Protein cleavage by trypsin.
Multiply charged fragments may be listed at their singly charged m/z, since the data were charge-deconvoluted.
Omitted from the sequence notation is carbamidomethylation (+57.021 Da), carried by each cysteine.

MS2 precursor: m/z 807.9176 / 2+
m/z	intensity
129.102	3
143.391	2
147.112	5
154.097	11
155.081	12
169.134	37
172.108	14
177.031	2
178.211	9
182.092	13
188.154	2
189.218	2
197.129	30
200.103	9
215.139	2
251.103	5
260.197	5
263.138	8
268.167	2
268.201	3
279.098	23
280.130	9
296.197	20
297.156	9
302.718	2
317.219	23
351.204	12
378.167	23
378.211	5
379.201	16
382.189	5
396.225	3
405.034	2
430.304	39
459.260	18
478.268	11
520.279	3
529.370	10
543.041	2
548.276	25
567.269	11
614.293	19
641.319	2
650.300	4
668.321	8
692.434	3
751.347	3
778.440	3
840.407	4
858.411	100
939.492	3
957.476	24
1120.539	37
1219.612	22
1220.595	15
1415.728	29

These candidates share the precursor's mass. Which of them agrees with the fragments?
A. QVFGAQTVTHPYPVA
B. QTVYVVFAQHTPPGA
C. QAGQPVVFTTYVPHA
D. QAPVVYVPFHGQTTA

D, peptide QAPVVYVPFHGQTTA. b and y ions with a match: 0 for A, 0 for B, 2 for C and 9 for D.

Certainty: very strong
Peak labels:
mz,ion
169.134,internal PV-CO
172.108,a2+
182.092,b2-H2O+
197.129,internal PV
200.103,b2+
263.138,internal VY
268.167,internal APV
280.130,b3-NH3+
296.197,internal PVV
297.156,b3+
378.211,b4-H2O+
379.201,b4-NH3+
382.189,internal PFH
396.225,b4+
459.260,internal PVVY
478.268,b5-NH3+
567.269,internal PFHGQ
614.293,y6+
840.407,y8-H2O+
858.411,y8+
957.476,y9+
1120.539,y10+
1219.612,y11+
1415.728,y13+